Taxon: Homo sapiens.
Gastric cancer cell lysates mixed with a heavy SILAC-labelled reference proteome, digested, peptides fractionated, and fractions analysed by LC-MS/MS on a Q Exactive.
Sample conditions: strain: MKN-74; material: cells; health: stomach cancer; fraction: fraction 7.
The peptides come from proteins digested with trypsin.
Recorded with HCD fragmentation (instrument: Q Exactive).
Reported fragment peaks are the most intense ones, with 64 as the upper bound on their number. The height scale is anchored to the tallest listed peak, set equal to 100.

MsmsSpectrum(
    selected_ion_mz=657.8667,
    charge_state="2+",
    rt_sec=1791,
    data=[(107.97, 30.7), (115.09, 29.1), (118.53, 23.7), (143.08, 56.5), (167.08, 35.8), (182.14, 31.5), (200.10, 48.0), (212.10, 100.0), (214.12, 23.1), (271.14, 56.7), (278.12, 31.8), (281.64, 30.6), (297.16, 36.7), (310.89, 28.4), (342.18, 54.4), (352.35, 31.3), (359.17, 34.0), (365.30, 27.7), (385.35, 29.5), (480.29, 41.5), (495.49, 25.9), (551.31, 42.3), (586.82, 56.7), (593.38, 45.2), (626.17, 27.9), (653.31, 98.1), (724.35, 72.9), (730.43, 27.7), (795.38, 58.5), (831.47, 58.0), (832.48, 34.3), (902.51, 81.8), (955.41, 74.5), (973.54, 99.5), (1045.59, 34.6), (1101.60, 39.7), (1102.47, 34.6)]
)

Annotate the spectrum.
a2+: 115.09
b2+: 143.08
int AAG: 200.10
b3+: 214.12
b4+: 271.14
b5+: 342.18
y4+: 480.29
y11++: 551.31
y12++: 586.82
y5+: 593.38
y6+: 730.43
y7+: 831.47
y8+: 902.51
y9+: 973.54
y11+: 1101.60

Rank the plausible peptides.
AAAGAAATHLEVAR[+6.0201], probability 99%

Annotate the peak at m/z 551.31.
m/z 551.31 is y11++: the last 11 residues (GAAATHLEVAR), charge 2+.